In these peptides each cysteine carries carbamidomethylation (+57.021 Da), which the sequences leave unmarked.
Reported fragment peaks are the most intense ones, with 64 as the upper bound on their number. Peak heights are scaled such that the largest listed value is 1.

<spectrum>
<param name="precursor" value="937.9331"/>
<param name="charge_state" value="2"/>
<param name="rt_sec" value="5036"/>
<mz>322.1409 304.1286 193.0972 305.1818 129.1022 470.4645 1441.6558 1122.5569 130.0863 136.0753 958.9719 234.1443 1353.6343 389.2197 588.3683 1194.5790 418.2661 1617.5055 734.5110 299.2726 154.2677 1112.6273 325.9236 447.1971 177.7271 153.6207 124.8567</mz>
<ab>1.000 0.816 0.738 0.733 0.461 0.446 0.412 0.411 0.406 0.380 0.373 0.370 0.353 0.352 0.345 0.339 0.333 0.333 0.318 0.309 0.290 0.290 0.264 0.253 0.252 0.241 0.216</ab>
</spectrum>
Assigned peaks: 234.1443 y2, 305.1818 y3, 418.2661 y4, 588.3683 y6, 1122.5569 y11, 1353.6343 y13, 322.1409 b3, 129.1022 y1-H2O, 130.0863 y1-NH3, 304.1286 b3-H2O, 193.0972 a2, 136.0753 imm. Y
Rank 1: GYTLSCAESCTGGLIASK [90%]
Modifications: only the fixed ones; Chemical formula: C77H127N21O29S2; Precursor mass error: -1.8 ppm; Matched intensity: 58%; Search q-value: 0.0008; Observed mass: 1873.852 Da; Order taken from the database: G1-T3, L4-S5, C6-A7, E8-G12, G13-L14, S17-K18

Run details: Conditions of this sample: organism: Clostridium kluyveri-dominated enrichment culture; material: cell pellet; medium: mineral medium. The protease used was trypsin. The mass spectrometer used was Q Exactive, with HCD as the fragmentation method.